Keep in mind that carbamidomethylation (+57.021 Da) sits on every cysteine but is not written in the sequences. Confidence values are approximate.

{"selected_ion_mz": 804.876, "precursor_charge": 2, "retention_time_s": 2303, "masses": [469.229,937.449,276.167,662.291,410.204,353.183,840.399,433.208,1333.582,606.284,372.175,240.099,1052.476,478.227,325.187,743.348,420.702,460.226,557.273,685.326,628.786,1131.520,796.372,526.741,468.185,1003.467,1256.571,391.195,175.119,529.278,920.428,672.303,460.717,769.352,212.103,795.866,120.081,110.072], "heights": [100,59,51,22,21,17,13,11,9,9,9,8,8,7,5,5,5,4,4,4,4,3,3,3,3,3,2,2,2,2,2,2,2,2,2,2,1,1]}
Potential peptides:
1. (pyro)-QQLGFDPPHQSDTR	0.99
Modified residues: cyclisation to pyroglutamate on the N-terminus
Elemental formula: C69H101N21O24
Calculated mass: 1607.7328 Da
Explained intensity: 98%
Cleavages seen: 12 of 13
Source protein: Phospholipid-transporting ATPase IF (ATP11B, Q9Y2G3)
Measured neutral mass: 1607.737 Da
Stretches of unproven order: Q1-Q2
Labelled peaks: y1 175.12 | y2 276.17 | y3 391.20 | y4 478.23 | y5 606.28 | y6 743.35 | y7 840.40 | y7^2 420.70 | y8 937.45 | y8^2 469.23 | y9 1052.48 | y9^2 526.74 | y11 1256.57 | y11^2 628.79 | y12^2 685.33 | b2 240.10 | b3 353.18 | b4 410.20 | b5 557.27 | b6 672.30 | b7 769.35 | b9 1003.47 | b10 1131.52 | b12 1333.58 | y8-NH3 920.43 | y8-H2O^2 460.23 | y8-NH3^2 460.72 | a2 212.10 | a3 325.19 | a5 529.28 | precursor-H2O^2 795.87 | int LGFD 433.21 | int HQSD 468.19 | int PPHQSD 662.29 | imm H 110.07 | imm F 120.08 | precursor-H2O^2+i 796.37

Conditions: Species: Homo sapiens. enzyme=trypsin. Fragmentation mode: HCD.